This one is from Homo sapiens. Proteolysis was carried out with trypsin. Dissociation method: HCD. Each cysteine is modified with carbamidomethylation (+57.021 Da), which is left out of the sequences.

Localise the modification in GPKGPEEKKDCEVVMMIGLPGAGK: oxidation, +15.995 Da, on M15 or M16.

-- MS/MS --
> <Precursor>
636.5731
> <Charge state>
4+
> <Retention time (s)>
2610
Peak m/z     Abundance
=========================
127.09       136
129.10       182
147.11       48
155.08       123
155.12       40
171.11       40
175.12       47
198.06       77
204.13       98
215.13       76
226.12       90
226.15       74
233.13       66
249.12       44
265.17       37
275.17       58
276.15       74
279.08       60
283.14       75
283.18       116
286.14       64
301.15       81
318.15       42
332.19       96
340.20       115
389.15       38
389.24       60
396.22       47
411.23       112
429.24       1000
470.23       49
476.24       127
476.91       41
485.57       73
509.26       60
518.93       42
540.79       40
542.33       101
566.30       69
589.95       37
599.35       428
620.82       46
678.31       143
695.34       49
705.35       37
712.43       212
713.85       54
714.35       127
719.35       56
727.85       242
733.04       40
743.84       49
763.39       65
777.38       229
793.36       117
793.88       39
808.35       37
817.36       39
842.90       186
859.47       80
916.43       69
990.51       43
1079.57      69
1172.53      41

Fits M16, not M15: b15^2 at 842.90 and y9 at 859.47. The modification resides on M16; written in full, GPKGPEEKKDCEVVMM(ox)IGLPGAGK.

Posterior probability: 98%
Peak identities: a2 (127.09), y1-H2O (129.10), y1 (147.11), b2 (155.08), internal-IG (171.11), y2 (204.13), y5^2 (215.13), internal-PGA (226.12), internal-PK (226.15), b3-H2O (265.17), y3 (275.17), internal-MM(ox) (279.08), internal-PGAG (283.14), b3 (283.18), internal-M(ox)IG (318.15), y4 (332.19), b4 (340.20), internal-CEV (389.15), y5 (429.24), b13^3 (485.57), y6 (542.33), b6 (566.30), y7 (599.35), b12^2 (678.31), b7 (695.34), y8 (712.43), b13^2 (727.85), b14^2 (777.38), b15^2 (842.90), y9 (859.47), b16^2 (916.43), y10 (990.51)